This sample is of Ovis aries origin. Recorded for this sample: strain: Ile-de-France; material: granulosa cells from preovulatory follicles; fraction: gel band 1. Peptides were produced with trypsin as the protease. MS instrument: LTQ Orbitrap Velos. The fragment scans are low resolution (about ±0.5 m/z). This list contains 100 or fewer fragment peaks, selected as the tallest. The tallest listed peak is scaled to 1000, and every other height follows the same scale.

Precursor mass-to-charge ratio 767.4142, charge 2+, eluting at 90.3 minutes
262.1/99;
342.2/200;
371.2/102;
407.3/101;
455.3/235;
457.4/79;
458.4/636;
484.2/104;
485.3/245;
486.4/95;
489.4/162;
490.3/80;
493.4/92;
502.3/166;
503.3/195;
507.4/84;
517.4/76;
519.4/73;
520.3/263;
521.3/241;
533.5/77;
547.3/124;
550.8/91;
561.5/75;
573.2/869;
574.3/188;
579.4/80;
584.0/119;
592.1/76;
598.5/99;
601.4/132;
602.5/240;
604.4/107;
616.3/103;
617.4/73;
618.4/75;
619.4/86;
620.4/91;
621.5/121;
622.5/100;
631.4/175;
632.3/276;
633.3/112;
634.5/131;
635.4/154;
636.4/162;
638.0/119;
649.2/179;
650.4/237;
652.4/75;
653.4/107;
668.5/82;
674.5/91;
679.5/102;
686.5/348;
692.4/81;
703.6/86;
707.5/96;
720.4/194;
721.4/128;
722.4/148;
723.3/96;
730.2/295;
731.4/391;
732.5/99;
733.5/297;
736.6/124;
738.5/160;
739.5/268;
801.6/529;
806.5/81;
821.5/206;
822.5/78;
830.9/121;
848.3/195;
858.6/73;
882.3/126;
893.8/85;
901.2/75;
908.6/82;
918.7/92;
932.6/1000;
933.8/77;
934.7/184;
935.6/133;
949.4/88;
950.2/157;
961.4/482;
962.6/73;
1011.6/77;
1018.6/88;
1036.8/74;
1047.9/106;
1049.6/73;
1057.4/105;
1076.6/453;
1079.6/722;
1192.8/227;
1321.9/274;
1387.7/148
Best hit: IVELFMDLDPLTK
Confidence: very strong
Next best: none in contention
Mods: none; Chemical formula: C71H116N14O21S; Error: -1.4 ppm; Intensity explained: 40%; Backbone bonds with an ion: 8 of 12; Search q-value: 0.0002; Species: Ovis aries; Measured neutral mass: 1532.814 Da
Peaks accounted for:
- 342.2: b3
- 455.3: b4
- 458.4: y4
- 573.2: y5
- 574.3: y5 M+1
- 602.5: b5
- 668.5: y6-18
- 686.5: y6
- 733.5: b6
- 801.6: y7
- 932.6: y8
- 933.8: y8 M+1
- 961.4: b8
- 962.6: b8 M+1
- 1076.6: b9
- 1079.6: y9
- 1192.8: y10
- 1321.9: y11